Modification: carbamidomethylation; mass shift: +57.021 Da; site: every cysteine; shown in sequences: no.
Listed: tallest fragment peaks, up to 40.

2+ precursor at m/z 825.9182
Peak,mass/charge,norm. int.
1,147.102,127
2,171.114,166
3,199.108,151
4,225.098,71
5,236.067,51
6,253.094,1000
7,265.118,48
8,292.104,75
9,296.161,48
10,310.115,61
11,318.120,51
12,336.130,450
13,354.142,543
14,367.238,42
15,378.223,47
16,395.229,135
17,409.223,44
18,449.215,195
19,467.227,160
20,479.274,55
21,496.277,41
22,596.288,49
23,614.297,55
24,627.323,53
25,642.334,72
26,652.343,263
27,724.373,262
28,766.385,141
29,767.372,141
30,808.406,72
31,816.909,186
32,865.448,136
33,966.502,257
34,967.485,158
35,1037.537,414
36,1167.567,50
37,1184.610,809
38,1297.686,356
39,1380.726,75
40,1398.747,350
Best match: DHTIFATVNGSVSFR - 0.99
Modified residues: none | Calculated mass: 1649.8162 Da | Intensity explained: 75% | Bonds covered: 9 of 14 | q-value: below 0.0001 | Protein match: Large ribosomal subunit protein bL27 (rpmA, Q8VW58) | Protein's organism: Brucella abortus | Neutral mass: 1649.822 Da | Order not fixed by the main ion series: D1-H2, G10-V12, S13-R15
Annotation: {"225.098": "a2", "253.094": "b2", "336.130": "b3-H2O", "354.142": "b3", "409.223": "y3", "449.215": "b4-H2O", "467.227": "b4", "596.288": "b5-H2O", "614.297": "b5", "652.343": "y6", "766.385": "y7", "816.909": "prec-H2O^2", "865.448": "y8", "966.502": "y9", "1037.537": "y10", "1167.567": "y11-NH3", "1184.610": "y11", "1297.686": "y12", "1380.726": "y13-H2O", "1398.747": "y13"}

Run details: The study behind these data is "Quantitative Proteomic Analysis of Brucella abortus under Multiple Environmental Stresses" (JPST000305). Organism: Brucella abortus. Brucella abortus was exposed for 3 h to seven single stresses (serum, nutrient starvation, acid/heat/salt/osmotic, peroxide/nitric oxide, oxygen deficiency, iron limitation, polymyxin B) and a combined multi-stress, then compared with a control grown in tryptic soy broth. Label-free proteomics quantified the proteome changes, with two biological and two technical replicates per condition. Sample conditions: strain: 104-M; material: cells. For digestion, trypsin was used. The measurements were made on Q Exactive.